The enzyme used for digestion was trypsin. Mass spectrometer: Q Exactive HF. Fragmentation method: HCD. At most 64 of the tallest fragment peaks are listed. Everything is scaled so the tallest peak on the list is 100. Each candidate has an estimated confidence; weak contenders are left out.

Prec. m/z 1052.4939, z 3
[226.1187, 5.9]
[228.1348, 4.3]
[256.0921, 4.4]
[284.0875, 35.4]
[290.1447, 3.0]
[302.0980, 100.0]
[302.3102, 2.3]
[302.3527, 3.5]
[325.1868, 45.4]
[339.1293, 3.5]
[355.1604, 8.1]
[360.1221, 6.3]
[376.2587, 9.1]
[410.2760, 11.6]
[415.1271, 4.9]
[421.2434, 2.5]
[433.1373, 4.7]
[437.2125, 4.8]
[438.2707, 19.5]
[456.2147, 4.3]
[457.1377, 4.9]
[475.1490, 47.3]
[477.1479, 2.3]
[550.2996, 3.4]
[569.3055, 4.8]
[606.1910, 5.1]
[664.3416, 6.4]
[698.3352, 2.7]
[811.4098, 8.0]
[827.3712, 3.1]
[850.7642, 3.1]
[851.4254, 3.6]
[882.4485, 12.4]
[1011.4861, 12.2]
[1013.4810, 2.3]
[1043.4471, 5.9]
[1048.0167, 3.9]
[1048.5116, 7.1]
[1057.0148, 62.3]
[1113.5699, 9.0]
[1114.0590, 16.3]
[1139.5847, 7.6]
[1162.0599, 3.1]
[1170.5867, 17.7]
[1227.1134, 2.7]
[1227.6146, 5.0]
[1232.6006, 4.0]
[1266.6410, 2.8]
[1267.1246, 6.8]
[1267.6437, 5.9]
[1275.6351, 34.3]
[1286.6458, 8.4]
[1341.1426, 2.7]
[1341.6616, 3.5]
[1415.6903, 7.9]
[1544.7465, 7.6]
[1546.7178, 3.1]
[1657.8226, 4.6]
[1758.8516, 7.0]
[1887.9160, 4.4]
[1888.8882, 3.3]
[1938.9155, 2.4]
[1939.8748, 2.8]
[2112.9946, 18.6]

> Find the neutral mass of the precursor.
Using (m/z − 1.00728) × 3, the mass is 3154.460 Da.

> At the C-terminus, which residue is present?
R (arginine).

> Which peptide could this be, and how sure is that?
(+42.01)-MEGDMPINLPQETLEEFKEAFNLFDR 99%

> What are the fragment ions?
y2: 290.1447
y3: 437.2125
y4: 550.2996
y5: 664.3416
y6: 811.4098
y7: 882.4485
y8: 1011.4861
y9: 1139.5847
y10: 1286.6458
y11: 1415.6903
y12: 1544.7465
y13: 1657.8226
y14: 1758.8516
y15: 1887.9160
y17: 2112.9946
y17^2+: 1057.0148
y18^2+: 1113.5699
y19^2+: 1170.5867
y20^2+: 1227.1134
y21^2+: 1275.6351
y22^2+: 1341.1426
b3: 360.1221
b4: 475.1490
b5: 606.1910
b9: 1043.4471
y17-H2O^2+: 1048.0167
y17-NH3^2+: 1048.5116
y19-NH3^2+: 1162.0599
y21-H2O^2+: 1266.6410
y21-NH3^2+: 1267.1246
b4-H2O: 457.1377
int. PQ: 226.1187
int. IN: 228.1348
int. EGD-H2O: 284.0875
int. EGD: 302.0980
int. PIN: 325.1868
int. PQE: 355.1604
int. EGDM: 433.1373
int. PINL: 438.2707
int. PQETLE: 698.3352
y20^2+ M+1: 1227.6146

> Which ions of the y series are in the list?
y2, y3, y4, y5, y6, y7, y8, y9, y10, y11, y12, y13, y14, y15, y17, y18, y19, y20, y21 and y22.

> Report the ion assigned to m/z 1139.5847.
Ion: y9. m/z: 1139.5847. Corresponds to the last 9 residues (KEAFNLFDR), charge 1+.

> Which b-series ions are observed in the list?
b3, b4, b5 and b9.